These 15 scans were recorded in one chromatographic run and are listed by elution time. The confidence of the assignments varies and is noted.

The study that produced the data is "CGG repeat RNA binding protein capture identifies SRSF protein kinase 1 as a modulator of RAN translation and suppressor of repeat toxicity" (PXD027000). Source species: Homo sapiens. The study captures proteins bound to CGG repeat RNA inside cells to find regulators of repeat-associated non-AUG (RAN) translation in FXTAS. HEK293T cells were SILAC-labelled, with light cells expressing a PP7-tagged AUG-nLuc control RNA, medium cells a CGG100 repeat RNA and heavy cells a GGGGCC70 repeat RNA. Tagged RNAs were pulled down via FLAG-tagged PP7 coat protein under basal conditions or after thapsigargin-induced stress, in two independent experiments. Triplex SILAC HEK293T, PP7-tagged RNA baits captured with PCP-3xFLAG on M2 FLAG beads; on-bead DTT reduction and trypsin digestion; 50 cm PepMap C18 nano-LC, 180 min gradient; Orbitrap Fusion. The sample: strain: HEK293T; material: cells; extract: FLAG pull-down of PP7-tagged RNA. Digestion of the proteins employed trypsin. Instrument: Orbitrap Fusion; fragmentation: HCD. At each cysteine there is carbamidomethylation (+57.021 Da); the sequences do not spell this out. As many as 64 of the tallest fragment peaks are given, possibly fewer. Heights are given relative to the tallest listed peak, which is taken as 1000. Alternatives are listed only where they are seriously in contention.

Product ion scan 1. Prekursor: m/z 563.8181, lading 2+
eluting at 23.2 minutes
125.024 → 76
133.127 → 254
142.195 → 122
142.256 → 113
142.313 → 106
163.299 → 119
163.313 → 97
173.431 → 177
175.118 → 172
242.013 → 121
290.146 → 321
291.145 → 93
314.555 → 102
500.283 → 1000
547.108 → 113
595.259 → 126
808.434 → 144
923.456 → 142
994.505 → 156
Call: K[+4.0251]ADSVANQGTK[+4.0251]
How sure: 0.80
Fragment ions:
y1-H2O 133.127
y10 994.505
y8 808.434
y9 923.456

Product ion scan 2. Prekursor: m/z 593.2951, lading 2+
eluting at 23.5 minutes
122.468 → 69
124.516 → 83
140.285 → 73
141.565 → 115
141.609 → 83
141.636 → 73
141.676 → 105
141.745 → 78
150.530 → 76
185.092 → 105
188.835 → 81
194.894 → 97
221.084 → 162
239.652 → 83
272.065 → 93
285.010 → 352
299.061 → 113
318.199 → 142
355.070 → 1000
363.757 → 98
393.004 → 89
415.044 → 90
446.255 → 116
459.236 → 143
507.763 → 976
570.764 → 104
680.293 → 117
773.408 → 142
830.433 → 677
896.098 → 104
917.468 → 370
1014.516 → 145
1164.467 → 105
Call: GNPSGGGNVQHR[+6.0201]
How sure: 0.99
Source protein: RNA-binding protein EWS (EWSR1, Q01844)
Fragment ions:
y10++ 507.763
y8 830.433
y9 917.468
y10 1014.516
y9++ 459.236
y7 773.408
y2 318.199
y3 446.255
internal PS 185.092

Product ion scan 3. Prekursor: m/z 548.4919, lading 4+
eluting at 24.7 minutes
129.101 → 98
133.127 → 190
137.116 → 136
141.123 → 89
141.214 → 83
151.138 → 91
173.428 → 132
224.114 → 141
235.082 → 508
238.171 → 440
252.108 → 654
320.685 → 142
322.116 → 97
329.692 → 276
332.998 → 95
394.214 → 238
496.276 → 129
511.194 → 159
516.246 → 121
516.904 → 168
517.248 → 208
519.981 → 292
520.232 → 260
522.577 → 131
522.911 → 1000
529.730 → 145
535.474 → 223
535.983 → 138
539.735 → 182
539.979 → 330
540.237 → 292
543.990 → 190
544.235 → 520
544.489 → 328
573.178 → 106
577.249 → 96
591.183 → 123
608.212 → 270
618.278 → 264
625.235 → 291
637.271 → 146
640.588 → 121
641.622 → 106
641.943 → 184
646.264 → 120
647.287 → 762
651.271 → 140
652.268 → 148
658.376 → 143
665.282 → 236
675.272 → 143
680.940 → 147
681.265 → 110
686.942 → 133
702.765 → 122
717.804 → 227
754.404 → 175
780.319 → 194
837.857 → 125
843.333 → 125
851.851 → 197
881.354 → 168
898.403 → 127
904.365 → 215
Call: NHSGNDER[+6.0201]DEEDEER[+6.0201]ESK[+4.0251]
How sure: 0.99
Source protein: PHD finger protein 6 (PHF6, Q8IWS0)
Fragment ions:
y12+++ 522.911
y16+++ 647.287
b2 252.108
precursor-NH3++++ 544.235
b2-NH3 235.082
y2 238.171
precursor-NH3++++ isotope 544.489
y17++++ 519.981
b6 625.235
y5++ 329.692
b6-NH3 608.212
y15+++ 618.278
y17++++ isotope 520.232
y6++ 394.214
b15-NH3++ 904.365
precursor-H2O++++ 543.990
y1-H2O 133.127
b17+++ 680.940
y5 658.376
y5-H2O++ 320.685
a2 224.114
y14++ 898.403
b12++ 702.765
y8++ 516.246
b3-NH3 322.116
y1 151.138

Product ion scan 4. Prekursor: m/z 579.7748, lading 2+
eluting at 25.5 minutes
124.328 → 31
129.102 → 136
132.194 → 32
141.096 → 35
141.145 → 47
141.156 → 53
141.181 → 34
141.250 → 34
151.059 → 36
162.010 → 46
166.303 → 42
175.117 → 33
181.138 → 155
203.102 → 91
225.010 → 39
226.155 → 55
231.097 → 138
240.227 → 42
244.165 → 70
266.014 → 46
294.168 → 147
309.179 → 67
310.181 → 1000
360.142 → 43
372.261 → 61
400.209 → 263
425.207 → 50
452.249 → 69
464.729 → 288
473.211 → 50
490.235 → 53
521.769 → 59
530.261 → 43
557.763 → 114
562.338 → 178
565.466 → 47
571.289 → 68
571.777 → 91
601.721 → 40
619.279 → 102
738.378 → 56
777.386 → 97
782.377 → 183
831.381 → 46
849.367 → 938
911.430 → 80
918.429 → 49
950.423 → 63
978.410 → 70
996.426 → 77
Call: TEEPDR[+6.0201]DER[+6.0201]
How sure: 0.99
Source protein: Luc7-like protein 3 (LUC7L3, O95232)
Fragment ions:
y2 310.181
b7 849.367
y7++ 464.729
y6++ 400.209
y6-NH3 782.377
y1 181.138
y4++ 294.168
b2 231.097
internal PDR[+6.0201]DE 619.279
a2 203.102
y7-NH3 911.430
b8 978.410
internal PDR[+6.0201]D 490.235
y3 425.207
b3 360.142

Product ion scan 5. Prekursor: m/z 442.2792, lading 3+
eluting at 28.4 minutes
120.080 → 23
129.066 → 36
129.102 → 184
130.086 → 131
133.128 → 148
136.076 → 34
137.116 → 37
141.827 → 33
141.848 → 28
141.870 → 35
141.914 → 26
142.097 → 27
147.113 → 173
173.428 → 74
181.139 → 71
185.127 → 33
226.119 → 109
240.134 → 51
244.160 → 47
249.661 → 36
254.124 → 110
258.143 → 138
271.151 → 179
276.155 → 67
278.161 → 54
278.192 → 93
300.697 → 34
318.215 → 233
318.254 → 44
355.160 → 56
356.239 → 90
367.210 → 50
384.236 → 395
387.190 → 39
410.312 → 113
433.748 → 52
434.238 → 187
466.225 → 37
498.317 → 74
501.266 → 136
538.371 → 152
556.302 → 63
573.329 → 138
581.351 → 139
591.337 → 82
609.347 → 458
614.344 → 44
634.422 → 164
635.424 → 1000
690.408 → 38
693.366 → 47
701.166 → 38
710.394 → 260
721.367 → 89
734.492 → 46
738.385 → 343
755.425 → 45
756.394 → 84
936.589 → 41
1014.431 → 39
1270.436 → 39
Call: K[+4.0251]QQTTVPQK[+4.0251]PR[+6.0201]
How sure: 0.99
Source protein: Polymerase delta-interacting protein 3 (POLDIP3, Q9BY77)
Fragment ions:
y5 635.424
y5++ 318.215
y4 538.371
b5-H2O 573.329
y3 410.312
y2 278.192
b5 591.337
y1 181.139
b2-NH3 244.160
y6 734.492
y8 936.589
b6 690.408

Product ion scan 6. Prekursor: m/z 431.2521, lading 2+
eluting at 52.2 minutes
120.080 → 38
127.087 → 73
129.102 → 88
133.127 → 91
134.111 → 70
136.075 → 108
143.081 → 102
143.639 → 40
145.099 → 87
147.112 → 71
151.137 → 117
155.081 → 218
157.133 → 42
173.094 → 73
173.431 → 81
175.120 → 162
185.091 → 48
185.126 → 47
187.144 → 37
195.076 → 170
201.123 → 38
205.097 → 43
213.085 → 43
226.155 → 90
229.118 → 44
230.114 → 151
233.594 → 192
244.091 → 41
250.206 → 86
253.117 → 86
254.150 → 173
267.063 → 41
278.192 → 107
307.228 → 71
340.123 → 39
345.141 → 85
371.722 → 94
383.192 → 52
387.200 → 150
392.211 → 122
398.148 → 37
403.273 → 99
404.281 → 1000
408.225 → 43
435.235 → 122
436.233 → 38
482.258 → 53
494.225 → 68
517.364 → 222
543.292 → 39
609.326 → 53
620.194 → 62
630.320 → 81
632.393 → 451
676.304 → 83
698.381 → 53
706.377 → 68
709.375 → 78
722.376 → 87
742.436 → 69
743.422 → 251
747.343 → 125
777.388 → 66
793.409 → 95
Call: TQDLPGVK[+4.0251]
How sure: 0.99
Source protein: Small ribosomal subunit protein uS12m (MRPS12, O15235)
Fragment ions:
y4 404.281
y6 632.393
y7-NH3 743.422
y5 517.364
internal PGV 254.150
b2 230.114
y1 151.137
y7-H2O++ 371.722
y1-H2O 133.127
y2 250.206
b3 345.141
y3 307.228
y1-NH3 134.111
y7-H2O 742.436
internal DLPG 383.192
b2-NH3 213.085

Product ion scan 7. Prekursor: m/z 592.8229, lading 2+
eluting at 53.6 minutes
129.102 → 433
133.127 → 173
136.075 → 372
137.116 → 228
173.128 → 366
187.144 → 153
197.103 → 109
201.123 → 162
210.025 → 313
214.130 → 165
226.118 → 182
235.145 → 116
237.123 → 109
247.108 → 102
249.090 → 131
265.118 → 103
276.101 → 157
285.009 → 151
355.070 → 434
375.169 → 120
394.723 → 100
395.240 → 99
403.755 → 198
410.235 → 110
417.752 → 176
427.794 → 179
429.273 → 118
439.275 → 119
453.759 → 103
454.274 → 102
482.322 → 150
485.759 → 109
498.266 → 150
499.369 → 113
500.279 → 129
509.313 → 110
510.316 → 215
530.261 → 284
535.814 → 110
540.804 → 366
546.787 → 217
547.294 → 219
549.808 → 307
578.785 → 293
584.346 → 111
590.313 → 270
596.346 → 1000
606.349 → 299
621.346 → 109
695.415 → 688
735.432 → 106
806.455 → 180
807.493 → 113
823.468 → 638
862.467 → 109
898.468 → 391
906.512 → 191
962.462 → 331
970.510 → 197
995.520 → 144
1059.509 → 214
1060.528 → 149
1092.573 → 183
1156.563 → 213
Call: LTM[+15.9949]QVSSLQR[+6.0201]
How sure: 0.99
Source protein: Protein DEK (DEK, P35659)
Fragment ions:
y5 596.346
y6 695.415
y7 823.468
y8 970.510
y8-CH4SO 906.512
y7-NH3 806.455
a2 187.144
internal M[+15.9949]QV 375.169
y4 509.313
y8++ 485.759
y8-CH4SO++ 453.759

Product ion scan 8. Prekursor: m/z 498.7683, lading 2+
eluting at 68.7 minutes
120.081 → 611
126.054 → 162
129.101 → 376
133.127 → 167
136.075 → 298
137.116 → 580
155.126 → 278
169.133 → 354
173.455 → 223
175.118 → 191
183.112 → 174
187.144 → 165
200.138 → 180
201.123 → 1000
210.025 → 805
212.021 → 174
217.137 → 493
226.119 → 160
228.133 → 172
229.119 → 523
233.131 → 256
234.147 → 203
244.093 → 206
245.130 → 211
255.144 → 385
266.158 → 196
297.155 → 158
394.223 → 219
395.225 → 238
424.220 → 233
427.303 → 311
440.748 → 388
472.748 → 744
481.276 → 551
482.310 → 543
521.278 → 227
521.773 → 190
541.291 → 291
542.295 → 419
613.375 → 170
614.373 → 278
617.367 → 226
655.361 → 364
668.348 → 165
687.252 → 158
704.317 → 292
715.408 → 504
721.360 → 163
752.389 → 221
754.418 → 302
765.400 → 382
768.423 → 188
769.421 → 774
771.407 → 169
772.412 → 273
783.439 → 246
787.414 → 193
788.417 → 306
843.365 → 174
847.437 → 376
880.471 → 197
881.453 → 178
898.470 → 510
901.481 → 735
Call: VENLFNEK[+4.0251]
How sure: 0.30
Fragment ions:
a2 201.123
F immonium 120.081
b2 229.119
y4 541.291
y3 394.223
y6 768.423
y1-H2O 133.127

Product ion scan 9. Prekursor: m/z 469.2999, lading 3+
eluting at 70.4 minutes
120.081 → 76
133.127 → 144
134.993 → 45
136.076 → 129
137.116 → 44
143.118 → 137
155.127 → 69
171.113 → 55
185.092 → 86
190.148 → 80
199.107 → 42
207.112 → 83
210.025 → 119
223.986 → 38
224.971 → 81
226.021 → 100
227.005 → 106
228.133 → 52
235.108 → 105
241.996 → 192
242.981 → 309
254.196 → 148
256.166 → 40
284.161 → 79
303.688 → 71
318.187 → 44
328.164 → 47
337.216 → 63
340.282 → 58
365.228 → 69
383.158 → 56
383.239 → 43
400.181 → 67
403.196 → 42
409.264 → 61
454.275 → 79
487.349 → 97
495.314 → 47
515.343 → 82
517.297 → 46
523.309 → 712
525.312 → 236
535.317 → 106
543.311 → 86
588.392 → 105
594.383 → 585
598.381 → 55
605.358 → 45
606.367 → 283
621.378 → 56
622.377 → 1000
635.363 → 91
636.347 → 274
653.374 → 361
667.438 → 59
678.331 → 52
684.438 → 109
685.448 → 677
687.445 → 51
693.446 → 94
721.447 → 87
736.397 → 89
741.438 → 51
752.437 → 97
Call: R[+6.0201]FVNVVPTFGK[+4.0251]K[+4.0251]
How sure: 0.99
Source protein: Ubiquitin-like FUBI-ribosomal protein eS30 fusion protein (FAU, P62861)
Fragment ions:
b5 622.377
b4 523.309
y6 685.448
a5 594.383
y1-H2O 133.127
internal PTFGK[+4.0251] 535.317
y5 588.392
y4 487.349
a6 693.446
b6 721.447
F immonium 120.081
internal FGK[+4.0251] 337.216
b3 409.264
y6-H2O 667.438
y3 340.282
a4 495.314
internal PTFG 403.196

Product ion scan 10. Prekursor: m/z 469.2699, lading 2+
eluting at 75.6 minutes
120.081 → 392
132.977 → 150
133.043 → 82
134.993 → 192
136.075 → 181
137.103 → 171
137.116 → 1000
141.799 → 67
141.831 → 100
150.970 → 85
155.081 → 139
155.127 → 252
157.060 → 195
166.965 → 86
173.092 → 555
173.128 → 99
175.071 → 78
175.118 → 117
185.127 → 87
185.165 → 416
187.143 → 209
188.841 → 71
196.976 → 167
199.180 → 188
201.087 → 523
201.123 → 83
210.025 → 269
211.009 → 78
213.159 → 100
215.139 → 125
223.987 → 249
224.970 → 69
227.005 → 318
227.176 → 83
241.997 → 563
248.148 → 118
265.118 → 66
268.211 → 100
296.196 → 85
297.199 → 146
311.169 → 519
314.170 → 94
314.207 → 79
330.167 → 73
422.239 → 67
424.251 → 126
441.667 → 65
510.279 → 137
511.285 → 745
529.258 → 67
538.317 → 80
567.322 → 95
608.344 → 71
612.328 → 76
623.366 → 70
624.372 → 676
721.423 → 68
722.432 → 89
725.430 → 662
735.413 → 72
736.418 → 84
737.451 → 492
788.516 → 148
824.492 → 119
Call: AEIISLCK[+4.0251]
How sure: 0.99
Source protein: Serrate RNA effector molecule homolog (SRRT, Q9BXP5)
Fragment ions:
y4 511.285
y5 624.372
a2 173.092
b2 201.087
y2 311.169
y6 737.451
y3 424.251
b3 314.170
internal IIS-H2O 296.196
C(cam) immonium 133.043
internal IIS 314.207

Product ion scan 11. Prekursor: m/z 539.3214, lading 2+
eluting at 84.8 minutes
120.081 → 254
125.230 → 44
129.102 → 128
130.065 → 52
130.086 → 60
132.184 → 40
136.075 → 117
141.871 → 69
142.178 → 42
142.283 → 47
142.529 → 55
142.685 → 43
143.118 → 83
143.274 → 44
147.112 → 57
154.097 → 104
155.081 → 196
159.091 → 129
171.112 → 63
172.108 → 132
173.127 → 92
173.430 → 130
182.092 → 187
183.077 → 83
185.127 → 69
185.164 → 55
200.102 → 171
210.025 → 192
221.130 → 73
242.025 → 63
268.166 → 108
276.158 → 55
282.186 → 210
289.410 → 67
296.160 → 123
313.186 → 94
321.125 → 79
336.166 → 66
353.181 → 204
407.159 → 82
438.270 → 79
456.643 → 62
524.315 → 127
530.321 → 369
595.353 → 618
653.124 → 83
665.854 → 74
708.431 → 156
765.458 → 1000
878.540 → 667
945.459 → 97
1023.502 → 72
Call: QAIGIALETR[+6.0201]
How sure: 0.99
Source protein: 26S proteasome non-ATPase regulatory subunit 1 (PSMD1, Q99460)
Fragment ions:
y7 765.458
y8 878.540
y5 595.353
precursor-H2O++ 530.321
y2 282.186
b4-NH3 353.181
b2-H2O 182.092
b2 200.102
y6 708.431
a2 172.108
y4 524.315
b3-NH3 296.160
b3 313.186
internal IG-CO 143.118
b2-NH3 183.077
internal AI 185.127
internal IG 171.112

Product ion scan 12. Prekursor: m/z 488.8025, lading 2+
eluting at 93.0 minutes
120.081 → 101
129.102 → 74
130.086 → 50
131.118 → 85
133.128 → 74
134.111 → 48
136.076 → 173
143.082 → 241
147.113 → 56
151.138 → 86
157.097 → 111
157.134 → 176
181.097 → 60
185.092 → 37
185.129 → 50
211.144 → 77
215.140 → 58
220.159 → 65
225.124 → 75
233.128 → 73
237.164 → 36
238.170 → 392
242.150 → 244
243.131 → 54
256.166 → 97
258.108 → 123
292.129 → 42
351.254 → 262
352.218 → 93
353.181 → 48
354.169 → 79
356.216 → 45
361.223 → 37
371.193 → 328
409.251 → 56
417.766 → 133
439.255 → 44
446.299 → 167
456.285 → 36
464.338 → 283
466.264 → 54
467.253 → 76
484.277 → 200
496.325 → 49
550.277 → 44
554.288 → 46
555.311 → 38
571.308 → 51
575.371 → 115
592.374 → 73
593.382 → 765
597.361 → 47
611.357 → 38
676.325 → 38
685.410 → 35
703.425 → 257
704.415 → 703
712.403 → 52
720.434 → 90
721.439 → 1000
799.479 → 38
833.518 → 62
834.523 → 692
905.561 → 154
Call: AALQELLSK[+4.0251]
How sure: 0.99
Source protein: Small ribosomal subunit protein eS25 (RPS25, P62851)
Fragment ions:
y6 721.439
y5 593.382
y6-NH3 704.415
y7 834.523
y2 238.170
internal LQE 371.193
y4 464.338
y3 351.254
y6-H2O 703.425
internal LQ 242.150
b2 143.082
internal LQEL 484.277
internal AL-CO 157.134
y8 905.561
y7++ 417.766
internal QE 258.108
y5-H2O 575.371
b3 256.166
y6-H2O++ 352.218
y1 151.138
y1-H2O 133.128
y2-H2O 220.159
y7-NH3++ 409.251
internal AL 185.129
y1-NH3 134.111
internal LQE-H2O 353.181
internal ELL 356.216
y6++ 361.223

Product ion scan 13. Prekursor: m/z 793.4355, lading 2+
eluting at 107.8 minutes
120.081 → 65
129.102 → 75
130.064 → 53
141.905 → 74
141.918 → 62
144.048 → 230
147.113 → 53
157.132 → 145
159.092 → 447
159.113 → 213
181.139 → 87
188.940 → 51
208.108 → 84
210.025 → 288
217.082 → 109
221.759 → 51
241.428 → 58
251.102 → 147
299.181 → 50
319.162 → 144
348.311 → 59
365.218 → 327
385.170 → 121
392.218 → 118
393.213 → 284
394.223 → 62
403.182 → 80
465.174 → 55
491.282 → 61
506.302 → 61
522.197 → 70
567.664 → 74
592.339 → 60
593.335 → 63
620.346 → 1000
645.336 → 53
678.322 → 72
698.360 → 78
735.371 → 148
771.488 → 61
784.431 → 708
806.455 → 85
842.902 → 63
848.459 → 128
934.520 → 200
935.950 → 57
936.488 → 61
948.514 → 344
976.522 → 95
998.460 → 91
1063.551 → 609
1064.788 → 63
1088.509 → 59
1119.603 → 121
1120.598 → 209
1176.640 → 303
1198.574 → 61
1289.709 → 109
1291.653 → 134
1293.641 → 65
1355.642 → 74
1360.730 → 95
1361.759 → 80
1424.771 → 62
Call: QPAIISQLDPVNER[+6.0201]
How sure: 0.99
Source protein: ATP-dependent RNA helicase A (DHX9, Q08211)
Fragment ions:
y5 620.346
precursor-H2O++ 784.431
y9 1063.551
b9-H2O 948.514
y10 1176.640
b4-NH3 393.213
y6 735.371
y7 848.459
y11 1289.709
y12 1360.730
y8 976.522
y1 181.139
b2-H2O 208.108
b6-NH3 593.335
b5-NH3 506.302
b6-H2O 592.339

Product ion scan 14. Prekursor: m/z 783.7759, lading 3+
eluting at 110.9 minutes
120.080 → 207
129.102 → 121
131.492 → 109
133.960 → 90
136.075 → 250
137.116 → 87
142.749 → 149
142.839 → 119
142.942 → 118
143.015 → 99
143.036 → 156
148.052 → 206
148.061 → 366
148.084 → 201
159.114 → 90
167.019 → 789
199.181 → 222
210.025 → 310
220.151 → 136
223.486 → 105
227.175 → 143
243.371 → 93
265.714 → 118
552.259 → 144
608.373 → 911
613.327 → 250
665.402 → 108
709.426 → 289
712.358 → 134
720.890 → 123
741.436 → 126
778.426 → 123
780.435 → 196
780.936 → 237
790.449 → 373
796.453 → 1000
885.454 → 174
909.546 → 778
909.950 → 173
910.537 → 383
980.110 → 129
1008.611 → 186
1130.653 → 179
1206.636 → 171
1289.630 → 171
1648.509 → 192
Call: LLSK[+8.0142]EPNPPIDEVISTPGVVAR[+10.0083]
How sure: 0.90
Source protein: Importin subunit alpha-5 (KPNA1, P52294)
Fragment ions:
y8 796.453
y6 608.373
y9 909.546
b7 790.449
y7 709.426
y15++ isotope 780.936
a2 199.181
y15++ 780.435
y10 1008.611
b2 227.175
b13++ 720.890

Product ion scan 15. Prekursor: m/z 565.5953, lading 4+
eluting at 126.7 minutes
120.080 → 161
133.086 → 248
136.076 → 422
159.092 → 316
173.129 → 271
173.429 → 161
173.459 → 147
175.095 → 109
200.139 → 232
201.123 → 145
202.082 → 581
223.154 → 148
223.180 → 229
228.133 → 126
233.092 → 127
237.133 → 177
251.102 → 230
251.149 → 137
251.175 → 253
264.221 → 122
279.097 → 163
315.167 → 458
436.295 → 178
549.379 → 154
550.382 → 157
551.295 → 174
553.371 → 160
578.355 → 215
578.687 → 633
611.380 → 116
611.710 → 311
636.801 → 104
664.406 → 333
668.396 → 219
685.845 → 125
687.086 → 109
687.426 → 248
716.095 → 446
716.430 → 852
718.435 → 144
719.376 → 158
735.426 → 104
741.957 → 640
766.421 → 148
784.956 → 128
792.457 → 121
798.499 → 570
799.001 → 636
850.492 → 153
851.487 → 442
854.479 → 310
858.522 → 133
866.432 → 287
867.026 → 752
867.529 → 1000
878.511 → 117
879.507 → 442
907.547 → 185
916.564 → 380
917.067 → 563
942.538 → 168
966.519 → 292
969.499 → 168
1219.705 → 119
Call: ISNIVHISNLVR[+6.0201]PFTLGQLK[+4.0251]
How sure: 0.80
Fragment ions:
y15++ isotope 867.529
b13-H2O++ 716.430
y15++ 867.026
y13++ 741.957
y14++ isotope 799.001
y14++ 798.499
y16++ isotope 917.067
b3 315.167
y19+++ 716.095
y16++ 916.564
a2 173.129
y18+++ isotope 687.426
b12-NH3++ 668.396
y15+++ 578.355
y8 907.547
F immonium 120.080
b2 201.123
y15-NH3++ 858.522
y2 264.221
y16+++ 611.380
y18+++ 687.086